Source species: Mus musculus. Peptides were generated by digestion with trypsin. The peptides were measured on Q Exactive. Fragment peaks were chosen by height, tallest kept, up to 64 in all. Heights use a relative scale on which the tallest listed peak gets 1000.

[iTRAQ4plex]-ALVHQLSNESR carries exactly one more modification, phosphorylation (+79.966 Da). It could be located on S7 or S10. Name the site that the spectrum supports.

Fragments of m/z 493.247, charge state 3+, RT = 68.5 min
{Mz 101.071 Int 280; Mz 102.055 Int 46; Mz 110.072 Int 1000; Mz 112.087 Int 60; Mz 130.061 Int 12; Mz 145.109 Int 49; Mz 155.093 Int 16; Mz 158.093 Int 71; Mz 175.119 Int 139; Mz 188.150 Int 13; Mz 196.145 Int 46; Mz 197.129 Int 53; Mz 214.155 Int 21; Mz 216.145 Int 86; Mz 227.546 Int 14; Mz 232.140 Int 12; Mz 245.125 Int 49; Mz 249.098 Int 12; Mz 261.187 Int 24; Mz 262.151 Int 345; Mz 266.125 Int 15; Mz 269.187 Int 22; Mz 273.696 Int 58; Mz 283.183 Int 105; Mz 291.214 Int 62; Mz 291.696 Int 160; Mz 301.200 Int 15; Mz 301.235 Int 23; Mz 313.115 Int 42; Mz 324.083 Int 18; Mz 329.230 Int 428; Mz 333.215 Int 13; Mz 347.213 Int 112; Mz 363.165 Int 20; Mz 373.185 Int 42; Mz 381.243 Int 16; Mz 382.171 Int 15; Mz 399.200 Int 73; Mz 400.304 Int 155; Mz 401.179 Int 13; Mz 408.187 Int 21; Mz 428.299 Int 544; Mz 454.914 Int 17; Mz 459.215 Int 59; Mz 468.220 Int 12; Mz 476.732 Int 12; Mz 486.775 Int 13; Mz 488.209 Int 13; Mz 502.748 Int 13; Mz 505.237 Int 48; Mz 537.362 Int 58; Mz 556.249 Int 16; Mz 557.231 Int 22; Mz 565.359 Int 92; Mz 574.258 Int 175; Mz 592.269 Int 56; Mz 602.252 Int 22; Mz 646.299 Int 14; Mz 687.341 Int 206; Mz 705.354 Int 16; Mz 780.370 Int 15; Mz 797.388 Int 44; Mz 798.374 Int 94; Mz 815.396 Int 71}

S7 bears the modification, and the peptide is [iTRAQ4plex]-ALVHQLS[Phospho]NESR. The assignment to S7 agrees with y2 at 262.151 and y4 at 505.237, while the assignment to S10 does not.

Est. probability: 99%
Assignments:
101.071 immonium Q
102.055 immonium E
110.072 immonium H
112.087 immonium R-17
145.109 intact tag
158.093 y1-17
175.119 y1
188.150 a1
216.145 b1
245.125 y2-17
262.151 y2
266.125 int. HQ
283.183 b4^2
301.235 a2
329.230 b2
347.213 b5^2
373.185 y3-18
400.304 a3
428.299 b3
476.732 y8-98^2
488.209 y4-17
505.237 y4
537.362 a4
565.359 b4
574.258 y5-98
687.341 y6-98
815.396 y7-98